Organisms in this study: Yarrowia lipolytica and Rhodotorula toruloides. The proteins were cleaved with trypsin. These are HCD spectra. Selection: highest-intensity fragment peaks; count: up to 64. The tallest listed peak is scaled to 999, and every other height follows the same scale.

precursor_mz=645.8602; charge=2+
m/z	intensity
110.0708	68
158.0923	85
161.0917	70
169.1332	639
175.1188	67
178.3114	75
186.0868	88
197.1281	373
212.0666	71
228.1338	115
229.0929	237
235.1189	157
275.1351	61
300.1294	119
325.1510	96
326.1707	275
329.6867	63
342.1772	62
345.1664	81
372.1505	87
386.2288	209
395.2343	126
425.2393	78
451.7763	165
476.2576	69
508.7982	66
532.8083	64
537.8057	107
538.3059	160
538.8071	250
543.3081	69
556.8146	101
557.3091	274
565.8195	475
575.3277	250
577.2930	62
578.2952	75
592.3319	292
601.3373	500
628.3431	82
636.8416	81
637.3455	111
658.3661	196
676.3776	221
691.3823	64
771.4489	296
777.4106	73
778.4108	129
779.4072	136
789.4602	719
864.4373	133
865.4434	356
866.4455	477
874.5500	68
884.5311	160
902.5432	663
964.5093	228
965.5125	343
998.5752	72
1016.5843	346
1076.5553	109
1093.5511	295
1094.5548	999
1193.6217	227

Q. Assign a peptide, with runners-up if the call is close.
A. {"HPQLVTLLNNAA": 0.99}

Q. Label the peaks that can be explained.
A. 110.0708 imm. H; 158.0923 int(NA-CO); 161.0917 y2; 186.0868 int(NA); 228.1338 int(LN); 229.0929 int(NN); 235.1189 b2; 275.1351 y3; 300.1294 int(NNA); 329.6867 b6-H2O++; 342.1772 int(LNN); 345.1664 b3-H2O; 372.1505 y4-NH3; 386.2288 b7-H2O++; 395.2343 b7++; 451.7763 b8++; 476.2576 b4; 508.7982 b9++; 556.8146 b10-H2O++; 565.8195 b10++; 575.3277 b5; 592.3319 b11-H2O++; 601.3373 b11++; 637.3455 parent-NH3++; 658.3661 b6-H2O; 676.3776 b6; 771.4489 b7-H2O; 789.4602 b7; 874.5500 a8; 884.5311 b8-H2O; 902.5432 b8; 998.5752 b9-H2O; 1016.5843 b9

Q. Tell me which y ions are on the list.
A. y2 and y3.

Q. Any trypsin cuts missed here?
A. No.

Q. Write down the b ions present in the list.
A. b2, b4, b5, b6, b7, b8, b9, b10 and b11.